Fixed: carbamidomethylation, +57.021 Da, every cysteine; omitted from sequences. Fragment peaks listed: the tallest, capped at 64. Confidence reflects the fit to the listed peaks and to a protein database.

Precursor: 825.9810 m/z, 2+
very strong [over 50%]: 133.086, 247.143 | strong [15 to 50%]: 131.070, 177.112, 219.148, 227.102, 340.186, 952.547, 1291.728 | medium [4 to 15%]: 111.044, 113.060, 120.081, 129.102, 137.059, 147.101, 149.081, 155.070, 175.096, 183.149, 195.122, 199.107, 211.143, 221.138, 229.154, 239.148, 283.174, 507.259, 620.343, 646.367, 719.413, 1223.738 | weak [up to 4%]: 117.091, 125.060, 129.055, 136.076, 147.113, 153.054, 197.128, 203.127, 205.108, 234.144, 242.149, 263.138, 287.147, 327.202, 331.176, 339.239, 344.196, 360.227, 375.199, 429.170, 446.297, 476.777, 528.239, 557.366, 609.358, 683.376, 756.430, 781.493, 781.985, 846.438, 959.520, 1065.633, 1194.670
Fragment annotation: 147.113 is y1 +K, 234.144 is y2 +S, 446.297 is y4 +IV, 609.358 is y5 +Y, 756.430 is y6 +F, 952.547 is y8 +PV, 476.777 is y8++, 1065.633 is y9 +I, 1194.670 is y10 +E, 1291.728 is y11 +P, 646.367 is y11++, 247.143 is b2 +FV, 360.227 is b3 +I, 129.102 is y1-H2O, 219.148 is a2, 340.186 is int(IPE), 344.196 is int(PVF), 507.259 is int(PVFY), 620.343 is int(PVFYI), 683.376 is int(PEIPVF), 719.413 is int(PVFYIV), 120.081 is immonium F, 136.076 is immonium Y
Leading candidate: FVIPEIPVFYIVSK
ID confidence: 99%
Bond coverage: 10 of 13
Stretches of unproven order: F1-V2, P7-V8, I11-V12

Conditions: The origin of the sample is Arabidopsis thaliana. Conditions of this sample: material: anthers; time: flower stage 12-15; genotype: wild type; extract: anti-FLAG immunoprecipitation. Proteins were proteolysed with trypsin. Run on LTQ, fragmented with HCD.